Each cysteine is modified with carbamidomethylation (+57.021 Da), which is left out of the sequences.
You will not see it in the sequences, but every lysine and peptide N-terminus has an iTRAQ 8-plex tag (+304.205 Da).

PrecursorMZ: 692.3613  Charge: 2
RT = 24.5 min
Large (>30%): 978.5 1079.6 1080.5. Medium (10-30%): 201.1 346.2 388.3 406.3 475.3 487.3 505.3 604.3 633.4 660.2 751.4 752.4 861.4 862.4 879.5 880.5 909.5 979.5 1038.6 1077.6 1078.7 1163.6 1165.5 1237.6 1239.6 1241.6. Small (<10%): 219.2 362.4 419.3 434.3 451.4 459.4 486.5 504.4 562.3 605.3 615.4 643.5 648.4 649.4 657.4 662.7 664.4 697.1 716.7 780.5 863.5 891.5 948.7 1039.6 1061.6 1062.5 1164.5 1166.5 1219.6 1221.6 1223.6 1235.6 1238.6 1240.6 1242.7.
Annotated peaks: 346.2 (y_3), 406.3 (b_1), 475.3 (y_4), 487.3 (b_2-H2O), 505.3 (b_2), 604.3 (y_5), 615.4 (b_3-H2O), 633.4 (b_3), 751.4 (y_6), 752.4 (y_6 isotope), 780.5 (b_4), 861.4 (y_7-H2O), 862.4 (y_7-NH3), 863.5 (y_7-NH3 isotope), 879.5 (y_7), 880.5 (y_7 isotope), 891.5 (b_5-H2O), 909.5 (b_5), 978.5 (y_8), 979.5 (y_8 isotope), 1038.6 (b_6), 1039.6 (b_6 isotope)
Interpretation: TVQFEENGR
Confidence: high, 99%
Not ruled out: -
Modified residues: only the fixed ones; Chemical formula: C52[13C]7H94N17[15N]O20; Precursor error: -1.2 ppm; Intensity explained: 40%; Cleavages seen: 6 of 8; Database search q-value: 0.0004; Protein match: T-complex protein 1 subunit gamma (Cct3, Q6P502); Order taken from the database: N7-R9

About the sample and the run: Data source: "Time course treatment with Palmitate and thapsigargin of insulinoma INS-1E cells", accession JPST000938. The sample material stems from Rattus rattus. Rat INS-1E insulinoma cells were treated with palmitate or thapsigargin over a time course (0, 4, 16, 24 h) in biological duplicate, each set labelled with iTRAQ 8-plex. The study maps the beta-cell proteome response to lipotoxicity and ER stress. Cleavage enzyme: trypsin. The instrument was LTQ Orbitrap Velos, and the fragmentation method was CID. Low-resolution MS/MS; allow 0.5 m/z on fragment masses.